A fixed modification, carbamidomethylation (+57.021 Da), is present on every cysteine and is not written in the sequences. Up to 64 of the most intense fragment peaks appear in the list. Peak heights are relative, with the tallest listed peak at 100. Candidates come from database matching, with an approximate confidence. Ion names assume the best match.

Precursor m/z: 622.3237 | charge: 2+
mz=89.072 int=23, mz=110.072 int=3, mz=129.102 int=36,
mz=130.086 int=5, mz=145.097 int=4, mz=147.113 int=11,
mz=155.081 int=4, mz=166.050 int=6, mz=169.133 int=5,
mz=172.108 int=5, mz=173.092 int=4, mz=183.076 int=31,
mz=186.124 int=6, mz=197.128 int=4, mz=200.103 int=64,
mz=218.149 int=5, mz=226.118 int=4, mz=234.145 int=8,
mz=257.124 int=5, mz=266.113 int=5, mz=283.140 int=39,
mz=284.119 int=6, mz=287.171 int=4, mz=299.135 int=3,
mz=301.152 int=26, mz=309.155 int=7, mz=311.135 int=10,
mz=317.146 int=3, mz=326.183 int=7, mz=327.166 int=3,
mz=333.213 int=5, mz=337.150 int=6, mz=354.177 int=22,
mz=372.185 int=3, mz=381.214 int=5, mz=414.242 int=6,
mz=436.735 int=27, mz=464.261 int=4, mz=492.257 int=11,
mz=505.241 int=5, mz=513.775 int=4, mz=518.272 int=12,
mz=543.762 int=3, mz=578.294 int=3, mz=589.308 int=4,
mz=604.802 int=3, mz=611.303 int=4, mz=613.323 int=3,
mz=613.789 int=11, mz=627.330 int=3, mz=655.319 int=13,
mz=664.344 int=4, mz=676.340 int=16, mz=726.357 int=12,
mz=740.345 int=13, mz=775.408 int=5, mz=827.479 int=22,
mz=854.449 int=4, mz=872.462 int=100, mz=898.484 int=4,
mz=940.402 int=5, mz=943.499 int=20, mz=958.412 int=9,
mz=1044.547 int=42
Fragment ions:
m/z 147.113: y1
m/z 218.149: y2
m/z 381.214: y3
m/z 518.272: y4
m/z 589.308: y5
m/z 676.340: y6
m/z 775.408: y7
m/z 872.462: y8
m/z 436.735: y8++
m/z 943.499: y9
m/z 1044.547: y10
m/z 200.103: b2
m/z 301.152: b3
m/z 372.185: b4
m/z 129.102: y1-H2O
m/z 130.086: y1-NH3
m/z 854.449: y8-H2O
m/z 513.775: y10-H2O++
m/z 578.294: y11-NH3++
m/z 183.076: b2-NH3
m/z 283.140: b3-H2O
m/z 354.177: b4-H2O
m/z 505.241: b10-NH3++
m/z 172.108: a2
m/z 613.323: p-H2O++
m/z 145.097: internal TA-CO
m/z 155.081: internal TA-H2O
m/z 169.133: internal PV-CO
m/z 173.092: internal TA
m/z 197.128: internal PV
m/z 492.257: internal PVSAH
m/z 655.319: internal PVSAHY
m/z 110.072: Imm-H
Shortlist:
1) AQTAPVSAHYAK, probability 99%
Modifications: none | Chemical formula: C55H86N16O17 | Intensity explained: 72% | Bond coverage: 10 of 11 | From protein: Adenylate kinase (adk, A0ABX6EIL0) | Observed mass: 1242.633 Da | Order not fixed by the main ion series: A1-Q2

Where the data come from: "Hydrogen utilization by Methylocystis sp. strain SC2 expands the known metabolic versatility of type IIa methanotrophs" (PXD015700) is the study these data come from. The analysed material came from Methylocystis hydrogenophila. Sample details: strain: SC2; material: cells. Protease: trypsin. Data were collected on Q Exactive.